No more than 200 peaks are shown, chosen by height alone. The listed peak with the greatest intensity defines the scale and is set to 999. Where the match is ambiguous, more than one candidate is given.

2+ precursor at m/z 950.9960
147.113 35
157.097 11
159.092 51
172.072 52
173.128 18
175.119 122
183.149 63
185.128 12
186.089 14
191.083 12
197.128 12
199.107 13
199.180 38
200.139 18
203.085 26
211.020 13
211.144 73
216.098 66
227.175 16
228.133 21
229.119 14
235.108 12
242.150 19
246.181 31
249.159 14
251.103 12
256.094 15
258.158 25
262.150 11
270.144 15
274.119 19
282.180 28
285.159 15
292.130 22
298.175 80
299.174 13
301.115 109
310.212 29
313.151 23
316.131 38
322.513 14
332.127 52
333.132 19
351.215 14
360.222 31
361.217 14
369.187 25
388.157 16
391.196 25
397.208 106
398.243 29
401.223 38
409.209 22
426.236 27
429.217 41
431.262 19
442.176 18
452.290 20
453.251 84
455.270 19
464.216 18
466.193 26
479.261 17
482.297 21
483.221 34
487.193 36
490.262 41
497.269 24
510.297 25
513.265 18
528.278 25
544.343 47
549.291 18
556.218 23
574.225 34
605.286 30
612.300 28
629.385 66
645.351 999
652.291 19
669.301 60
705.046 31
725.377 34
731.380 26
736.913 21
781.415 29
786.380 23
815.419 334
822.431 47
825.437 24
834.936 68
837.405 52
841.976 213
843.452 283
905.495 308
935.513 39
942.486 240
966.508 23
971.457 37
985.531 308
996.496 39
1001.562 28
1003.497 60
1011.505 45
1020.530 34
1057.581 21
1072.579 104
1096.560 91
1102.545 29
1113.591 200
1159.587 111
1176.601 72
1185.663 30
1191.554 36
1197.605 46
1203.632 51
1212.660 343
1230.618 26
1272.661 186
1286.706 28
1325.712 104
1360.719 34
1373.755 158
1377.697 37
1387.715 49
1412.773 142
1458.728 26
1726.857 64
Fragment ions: y1+ (175.119) | y5+ (629.385) | y7+ (905.495) | y8+ (1020.530) | y10+ (1176.601) | y11++ (645.351) | y15++ (843.452) | b2+ (216.098) | b3+ (313.151) | b4+ (426.236) | b5+ (497.269) | b6+ (612.300) | b7+ (725.377) | b10+ (996.496) | b16+ (1726.857) | y8-NH3+ (1003.497) | y10-NH3+ (1159.587) | y11-NH3+ (1272.661) | y12-NH3+ (1387.715) | y13-NH3+ (1458.728) | y15-NH3++ (834.936) | b4-NH3+ (409.209) | b5-H2O+ (479.261) | a3+ (285.159) | a4+ (398.243) | prec-NH3++ (942.486) | GV internal (157.097) | PL-CO internal (183.149) | LA internal (185.128) | IN-CO internal (200.139) | PL internal (211.144) | IN internal (228.133) | DI internal (229.119) | PLA internal (282.180) | AIN internal (299.174) | PLAD internal (397.208) | AINR internal (455.270)
First choice: TNPLADIGVDFEAINRR (99%)
PTMs: none | Formula: C82H133N25O27 | Monoisotopic mass: 1899.9803 Da | Share of listed intensity explained: 43% | Cleavages seen: 10 of 16 | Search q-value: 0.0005 | Observed mass: 1899.977 Da

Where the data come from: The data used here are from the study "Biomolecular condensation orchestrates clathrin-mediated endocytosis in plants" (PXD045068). Derived from Arabidopsis thaliana. Experimental condition: strain: PSB-D; material: cell suspension culture. Enzymatic digestion was performed using trypsin. Instrument: Q Exactive.